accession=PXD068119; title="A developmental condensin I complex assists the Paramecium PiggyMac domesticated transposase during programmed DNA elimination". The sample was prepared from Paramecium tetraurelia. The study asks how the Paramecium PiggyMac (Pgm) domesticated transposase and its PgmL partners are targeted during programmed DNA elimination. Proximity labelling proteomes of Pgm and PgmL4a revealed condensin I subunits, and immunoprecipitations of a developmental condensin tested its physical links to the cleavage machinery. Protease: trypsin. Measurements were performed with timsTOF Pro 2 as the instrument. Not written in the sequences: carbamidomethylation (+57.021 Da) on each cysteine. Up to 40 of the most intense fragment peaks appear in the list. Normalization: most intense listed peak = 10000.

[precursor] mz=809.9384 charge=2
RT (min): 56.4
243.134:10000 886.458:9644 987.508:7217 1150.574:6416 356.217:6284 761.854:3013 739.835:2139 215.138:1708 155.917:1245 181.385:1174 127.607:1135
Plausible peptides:
- LELIYTPTQGEQVK | high
Calculated mass: 1617.8614 Da | Precursor mass error: +0.5 ppm | Share of listed intensity explained: 83% | Cleavages seen: 5 of 13 | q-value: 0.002 | Protein: Isocitrate dehydrogenase [NADP] (GSPATT00005218001, A0BPK2) | Protein's organism: Paramecium tetraurelia | Stretches of unproven order: L1-E2, P7-K14
Fragment annotation:
mz,ion
886.458,y8
987.508,y9
1150.574,y10
243.134,b2
356.217,b3
215.138,a2